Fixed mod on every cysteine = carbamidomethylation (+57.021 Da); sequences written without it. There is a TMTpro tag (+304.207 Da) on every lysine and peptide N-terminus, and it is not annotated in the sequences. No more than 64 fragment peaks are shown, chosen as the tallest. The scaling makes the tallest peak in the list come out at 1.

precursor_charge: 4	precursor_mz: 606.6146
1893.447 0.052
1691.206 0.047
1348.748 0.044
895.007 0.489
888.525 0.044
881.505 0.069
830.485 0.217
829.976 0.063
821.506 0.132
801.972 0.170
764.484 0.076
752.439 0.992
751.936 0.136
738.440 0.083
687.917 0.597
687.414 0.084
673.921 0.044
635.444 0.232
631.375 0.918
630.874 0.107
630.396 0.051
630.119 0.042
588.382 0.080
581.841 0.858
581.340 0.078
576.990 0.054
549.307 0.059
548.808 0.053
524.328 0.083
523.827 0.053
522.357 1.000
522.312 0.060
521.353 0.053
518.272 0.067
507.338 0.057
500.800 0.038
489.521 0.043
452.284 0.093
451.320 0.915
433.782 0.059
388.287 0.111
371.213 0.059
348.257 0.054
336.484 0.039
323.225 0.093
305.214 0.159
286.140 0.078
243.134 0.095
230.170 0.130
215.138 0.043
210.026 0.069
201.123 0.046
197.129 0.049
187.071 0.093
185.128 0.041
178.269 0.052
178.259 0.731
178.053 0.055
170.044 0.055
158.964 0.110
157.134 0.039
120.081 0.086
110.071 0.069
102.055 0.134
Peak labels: y1 +K at 451.320, y2 +A at 522.357, y3 +L at 635.444, y4 +E at 764.484, y5 +G at 821.506, b1 +F at 452.284, b3 2+ +YK at 524.328, b4 2+ +D at 581.841, b5 2+ +V at 631.375, b6 2+ +L at 687.917, b7 2+ +E at 752.439, b8 2+ +V at 801.972, b9 2+ +G at 830.485, b10 2+ +E at 895.007, int. LA-CO at 157.134, int. LA at 185.128, int. GE at 187.071, int. LE-CO at 215.138, int. LE at 243.134, int. EVG at 286.140, E immonium at 102.055, F immonium at 120.081, tag ion at 305.214
Potential peptides:
* FYKDVLEVGELAK (confidence 99%)
Mods: only the fixed ones | Precursor mass error: -0.0 ppm | Matched intensity: 69% | Cleavages seen: 11 of 12 | Protein: N-alpha-acetyltransferase 50 (Naa50, Q6PGB6) | Residues: 35-47 | Protein's organism: Mus musculus | Precursor neutral mass: 2422.429 Da | Order taken from the database: Y2-K3

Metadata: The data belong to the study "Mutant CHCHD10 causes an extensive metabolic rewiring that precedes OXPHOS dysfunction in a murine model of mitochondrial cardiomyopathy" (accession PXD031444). Sample source (organism): Mus musculus. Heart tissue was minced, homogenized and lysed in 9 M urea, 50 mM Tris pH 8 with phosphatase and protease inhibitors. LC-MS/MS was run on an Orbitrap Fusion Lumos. The sample: material: heart. The digest was prepared with trypsin. Spectra from Orbitrap Fusion Lumos, fragmentation method HCD.